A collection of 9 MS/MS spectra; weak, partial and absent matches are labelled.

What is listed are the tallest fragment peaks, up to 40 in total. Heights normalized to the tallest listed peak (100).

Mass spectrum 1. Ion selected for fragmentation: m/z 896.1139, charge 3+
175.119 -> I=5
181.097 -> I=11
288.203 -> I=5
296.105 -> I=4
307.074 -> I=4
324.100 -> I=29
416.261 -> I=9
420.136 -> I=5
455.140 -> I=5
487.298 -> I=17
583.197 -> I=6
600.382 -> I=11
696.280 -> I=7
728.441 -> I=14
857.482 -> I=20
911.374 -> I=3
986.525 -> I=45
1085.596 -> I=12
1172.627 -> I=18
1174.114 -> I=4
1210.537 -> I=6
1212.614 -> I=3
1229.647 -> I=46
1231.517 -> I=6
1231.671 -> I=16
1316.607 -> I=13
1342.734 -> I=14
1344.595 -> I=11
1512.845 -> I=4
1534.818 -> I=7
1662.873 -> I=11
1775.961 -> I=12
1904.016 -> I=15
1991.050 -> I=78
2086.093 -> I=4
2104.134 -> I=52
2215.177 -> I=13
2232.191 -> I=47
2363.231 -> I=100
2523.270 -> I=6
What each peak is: no assignments
Assignment: none found

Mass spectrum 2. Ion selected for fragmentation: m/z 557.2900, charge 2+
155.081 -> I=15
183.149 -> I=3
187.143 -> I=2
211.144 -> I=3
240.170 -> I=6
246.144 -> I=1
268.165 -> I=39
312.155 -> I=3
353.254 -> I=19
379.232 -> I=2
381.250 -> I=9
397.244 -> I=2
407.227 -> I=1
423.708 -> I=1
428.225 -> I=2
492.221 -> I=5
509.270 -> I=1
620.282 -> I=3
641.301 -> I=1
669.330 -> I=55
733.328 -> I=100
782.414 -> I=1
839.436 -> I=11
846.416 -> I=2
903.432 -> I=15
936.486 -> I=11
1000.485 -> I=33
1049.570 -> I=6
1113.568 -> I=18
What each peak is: 492.221 y4; 620.282 y6; 733.328 y7; 846.416 y8; 423.708 y8(2+); 903.432 y9; 1000.485 y10; 211.144 b2; 268.165 b3; 381.250 b4; 428.225 y4-CH4SO; 669.330 y7-CH4SO; 782.414 y8-CH4SO; 839.436 y9-CH4SO; 936.486 y10-CH4SO; 183.149 a2; 240.170 a3; 353.254 a4; 1113.568 parent; 155.081 internal-PG; 509.270 internal-PGLP[+15.9949]GA
Assignment: IPGLP[+15.9949]GAP[+15.9949]GM[+15.9949]R [75%]; alternatively other [25%]

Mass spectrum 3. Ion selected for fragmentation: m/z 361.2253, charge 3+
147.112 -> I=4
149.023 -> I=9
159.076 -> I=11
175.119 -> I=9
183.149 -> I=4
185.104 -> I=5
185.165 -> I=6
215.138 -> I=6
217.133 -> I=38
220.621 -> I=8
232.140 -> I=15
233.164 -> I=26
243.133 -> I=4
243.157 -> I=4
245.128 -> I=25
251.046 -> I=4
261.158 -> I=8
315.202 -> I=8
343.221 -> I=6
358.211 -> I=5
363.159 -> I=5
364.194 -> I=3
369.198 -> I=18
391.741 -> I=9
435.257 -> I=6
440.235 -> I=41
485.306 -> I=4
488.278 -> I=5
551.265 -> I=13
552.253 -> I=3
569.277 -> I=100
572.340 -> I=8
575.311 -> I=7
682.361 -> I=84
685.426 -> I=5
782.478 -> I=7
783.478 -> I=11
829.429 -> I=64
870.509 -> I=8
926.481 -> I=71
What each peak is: 147.112 y1; 315.202 y3; 572.340 y5; 685.426 y6; 782.478 y7; 391.741 y7(2+); 435.257 y8(2+); 185.165 a2
Assignment: VLSPIKEPAK [90%]
Theoretical neutral mass: 1080.6543 Da | Explained intensity: 8% | Bond coverage: 6 of 9 | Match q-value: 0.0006

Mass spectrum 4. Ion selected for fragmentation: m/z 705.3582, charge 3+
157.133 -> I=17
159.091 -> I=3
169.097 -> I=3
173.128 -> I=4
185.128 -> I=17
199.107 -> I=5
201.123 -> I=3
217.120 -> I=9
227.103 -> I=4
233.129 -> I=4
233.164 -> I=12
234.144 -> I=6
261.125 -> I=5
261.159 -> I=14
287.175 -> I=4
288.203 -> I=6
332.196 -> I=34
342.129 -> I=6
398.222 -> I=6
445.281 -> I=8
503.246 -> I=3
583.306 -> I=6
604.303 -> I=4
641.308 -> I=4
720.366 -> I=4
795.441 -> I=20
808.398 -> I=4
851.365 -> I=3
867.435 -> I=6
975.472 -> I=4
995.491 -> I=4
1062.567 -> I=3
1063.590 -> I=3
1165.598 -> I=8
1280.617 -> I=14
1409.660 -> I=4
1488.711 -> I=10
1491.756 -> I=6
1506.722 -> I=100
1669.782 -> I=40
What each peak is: 234.144 y2; 583.306 y5; 720.366 y6; 867.435 y7; 995.491 y8; 1165.598 y10; 1280.617 y11; 1409.660 y12; 1506.722 y13; 1669.782 y14; 185.128 b2; 332.196 b3; 445.281 b4; 217.120 y2-NH3; 1488.711 y13-H2O; 808.398 b14-NH3(2+); 975.472 b17-H2O(2+); 157.133 a2; 199.107 internal-PE-CO; 227.103 internal-PE; 233.129 internal-YP-CO; 233.164 internal-IF-CO; 261.125 internal-YP; 261.159 internal-IF; 342.129 internal-PED; 503.246 internal-LYPE
Assignment: AIFLYPEDGLQFHTTFSK [99%]
Theoretical neutral mass: 2113.0520 Da | Explained intensity: 83% | Bond coverage: 12 of 17 | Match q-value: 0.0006

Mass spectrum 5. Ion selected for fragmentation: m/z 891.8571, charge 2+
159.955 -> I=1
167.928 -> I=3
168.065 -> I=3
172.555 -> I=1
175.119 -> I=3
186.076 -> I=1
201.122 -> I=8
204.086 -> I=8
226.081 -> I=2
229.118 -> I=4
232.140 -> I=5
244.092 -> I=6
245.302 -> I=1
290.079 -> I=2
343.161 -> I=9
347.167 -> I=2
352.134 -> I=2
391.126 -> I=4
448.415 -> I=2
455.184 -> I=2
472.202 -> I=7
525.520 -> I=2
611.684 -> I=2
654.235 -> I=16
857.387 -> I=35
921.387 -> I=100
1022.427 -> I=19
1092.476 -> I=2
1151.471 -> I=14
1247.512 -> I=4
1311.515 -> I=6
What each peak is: 175.119 y1; 232.140 y2; 347.167 y3; 654.235 y5; 921.387 y8; 1022.427 y9; 1151.471 y10; 1311.515 y11; 229.118 b2; 343.161 b3; 472.202 b4; 857.387 y8-CH4SO; 1247.512 y11-CH4SO; 455.184 b4-NH3; 201.122 a2; 226.081 internal-NE-H2O; 244.092 internal-NE; 290.079 internal-EC[+57.0215]; 391.126 internal-C[+57.0215]ET
Assignment: DINEC[+57.0215]ETPGIC[+57.0215]M[+15.9949]N[+0.9840]GR [75%]; alternatively DINEC[+57.0215]ETP[+15.9949]GIC[+57.0215]MN[+0.9840]GR [25%]
The peaks do not settle the modification site.

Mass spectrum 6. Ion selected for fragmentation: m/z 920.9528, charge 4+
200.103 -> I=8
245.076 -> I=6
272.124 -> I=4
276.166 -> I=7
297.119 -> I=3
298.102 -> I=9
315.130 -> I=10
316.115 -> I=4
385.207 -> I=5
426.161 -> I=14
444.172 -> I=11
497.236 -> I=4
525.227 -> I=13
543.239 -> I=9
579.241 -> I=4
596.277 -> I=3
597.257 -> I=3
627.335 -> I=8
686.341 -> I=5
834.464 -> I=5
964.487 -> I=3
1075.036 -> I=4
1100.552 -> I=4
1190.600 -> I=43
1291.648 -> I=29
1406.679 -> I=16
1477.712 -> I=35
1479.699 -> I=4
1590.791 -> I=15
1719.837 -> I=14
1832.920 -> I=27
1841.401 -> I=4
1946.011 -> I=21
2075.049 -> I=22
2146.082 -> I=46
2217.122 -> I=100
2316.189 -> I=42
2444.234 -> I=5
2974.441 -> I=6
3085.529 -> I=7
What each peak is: no assignments
Assignment: no peptide assigned

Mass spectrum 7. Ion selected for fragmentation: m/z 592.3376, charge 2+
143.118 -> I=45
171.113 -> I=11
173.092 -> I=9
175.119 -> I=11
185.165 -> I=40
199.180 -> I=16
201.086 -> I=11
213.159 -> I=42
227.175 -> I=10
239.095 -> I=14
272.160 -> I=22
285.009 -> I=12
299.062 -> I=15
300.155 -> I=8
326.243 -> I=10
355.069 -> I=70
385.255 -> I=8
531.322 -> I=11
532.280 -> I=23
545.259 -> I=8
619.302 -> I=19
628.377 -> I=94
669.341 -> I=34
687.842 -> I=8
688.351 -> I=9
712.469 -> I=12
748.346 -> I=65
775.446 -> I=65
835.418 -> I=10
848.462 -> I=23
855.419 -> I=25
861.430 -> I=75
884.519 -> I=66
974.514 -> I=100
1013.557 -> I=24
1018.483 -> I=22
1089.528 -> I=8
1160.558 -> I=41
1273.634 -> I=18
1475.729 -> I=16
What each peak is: 175.119 y1; 385.255 y3; 712.469 y6; 884.519 y8; 1013.557 y9; 171.113 b1; 300.155 b2; 143.118 a1; 272.160 a2
Assignment: [+57.0215]-LEGDTLIIPR [85%]; alternatively other [15%]
Theoretical neutral mass: 1182.6608 Da | Explained intensity: 18% | Bond coverage: 5 of 9 | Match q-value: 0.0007

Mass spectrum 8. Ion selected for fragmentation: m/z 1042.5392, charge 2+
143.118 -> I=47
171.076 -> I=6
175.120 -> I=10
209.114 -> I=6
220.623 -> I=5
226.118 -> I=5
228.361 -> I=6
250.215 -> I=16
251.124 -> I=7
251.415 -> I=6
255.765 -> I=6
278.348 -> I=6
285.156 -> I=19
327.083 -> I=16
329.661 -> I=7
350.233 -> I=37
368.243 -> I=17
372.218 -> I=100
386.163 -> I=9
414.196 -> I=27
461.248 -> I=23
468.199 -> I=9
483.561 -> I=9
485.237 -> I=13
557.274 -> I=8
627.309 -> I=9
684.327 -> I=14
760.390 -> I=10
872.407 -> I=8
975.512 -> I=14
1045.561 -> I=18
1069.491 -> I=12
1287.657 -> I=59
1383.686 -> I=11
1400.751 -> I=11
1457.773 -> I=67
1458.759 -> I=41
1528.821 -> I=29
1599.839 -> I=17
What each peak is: 175.120 y1; 461.248 y4; 1045.561 y10; 1287.657 y12; 1400.751 y13; 1457.773 y14; 1528.821 y15; 1599.839 y16; 285.156 b2; 414.196 b3; 485.237 b4; 627.309 b6; 684.327 b7; 143.118 a1
Assignment: [+57.0215]-LNEAAAGLNQAATELVQASR [60%]; alternatively other [40%]

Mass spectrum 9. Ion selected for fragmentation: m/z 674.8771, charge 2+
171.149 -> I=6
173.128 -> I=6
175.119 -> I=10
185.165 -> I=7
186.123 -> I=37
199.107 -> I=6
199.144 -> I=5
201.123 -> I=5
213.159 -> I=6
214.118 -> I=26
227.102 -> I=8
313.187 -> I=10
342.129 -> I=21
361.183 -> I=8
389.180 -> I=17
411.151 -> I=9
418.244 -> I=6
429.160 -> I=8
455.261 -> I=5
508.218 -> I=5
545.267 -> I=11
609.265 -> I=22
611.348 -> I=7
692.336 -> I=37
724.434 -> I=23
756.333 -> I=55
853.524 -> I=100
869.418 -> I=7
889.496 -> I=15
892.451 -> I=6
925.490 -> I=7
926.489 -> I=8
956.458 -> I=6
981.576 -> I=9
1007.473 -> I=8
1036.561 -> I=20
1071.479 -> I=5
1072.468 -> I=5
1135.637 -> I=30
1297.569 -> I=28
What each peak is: 889.496 y8; 1036.561 y9; 1135.637 y10; 214.118 b2; 313.187 b3; 186.123 a2; 361.183 internal-VFN
Assignment: [+57.0215]-GVVFNVTTVDLK [35%]; alternatively other [65%]

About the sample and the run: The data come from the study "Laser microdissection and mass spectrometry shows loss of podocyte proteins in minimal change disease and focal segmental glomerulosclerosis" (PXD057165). This one is from Homo sapiens. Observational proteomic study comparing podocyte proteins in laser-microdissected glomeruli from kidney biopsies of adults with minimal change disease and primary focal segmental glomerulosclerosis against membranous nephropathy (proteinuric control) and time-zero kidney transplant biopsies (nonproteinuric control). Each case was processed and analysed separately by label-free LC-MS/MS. FFPE kidney sections on PEN slides, deparaffinized; glomeruli laser-microdissected; proteins extracted by heating at 98°C in Tris/zwittergent, reduced with TCEP, alkylated with iodoacetamide, digested with trypsin/LysC; label-free LC-MS/MS on Q Exactive. Proteins were cut into peptides with trypsin. Mass spectrometer: Q Exactive.